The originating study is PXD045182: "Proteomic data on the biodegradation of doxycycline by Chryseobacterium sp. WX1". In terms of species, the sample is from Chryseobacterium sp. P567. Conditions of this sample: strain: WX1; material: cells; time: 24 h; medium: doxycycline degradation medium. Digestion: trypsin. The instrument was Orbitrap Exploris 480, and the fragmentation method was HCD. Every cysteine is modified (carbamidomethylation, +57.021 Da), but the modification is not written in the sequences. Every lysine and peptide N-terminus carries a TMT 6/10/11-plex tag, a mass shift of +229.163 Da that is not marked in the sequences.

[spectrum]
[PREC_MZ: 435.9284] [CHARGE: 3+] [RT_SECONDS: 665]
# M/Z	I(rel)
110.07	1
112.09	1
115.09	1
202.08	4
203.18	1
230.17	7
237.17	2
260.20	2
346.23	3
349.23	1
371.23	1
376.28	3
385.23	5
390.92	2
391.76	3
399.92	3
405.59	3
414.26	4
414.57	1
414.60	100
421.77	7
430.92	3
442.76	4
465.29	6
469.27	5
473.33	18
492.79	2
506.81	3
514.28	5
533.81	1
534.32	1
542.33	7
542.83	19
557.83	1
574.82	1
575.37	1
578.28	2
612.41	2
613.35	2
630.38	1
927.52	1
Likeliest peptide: M(+15.99)SNVRPK 0.99
Modified residues: oxidation on M1; Theoretical neutral mass: 1304.7640 Da; Mass error: -0.5 ppm; Share of listed intensity explained: 64%; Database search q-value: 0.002; From protein: tRNA uridine 5-carboxymethylaminomethyl modification enzyme MnmG (mnmG, A0AAD0YXM6); Residues: 589-595; Neutral mass: 1304.763 Da; Order not fixed by the main ion series: V4-R5
Fragment assignments:
112.09 → R-NH3 immonium
230.17 → intact tag
237.17 → y2²⁺
376.28 → y1
414.60 → precursor-CH4SO³⁺
421.77 → y5²⁺
465.29 → y6²⁺
473.33 → y2
514.28 → b3-CH4SO
578.28 → b3
612.41 → y3-NH3
613.35 → b4-CH4SO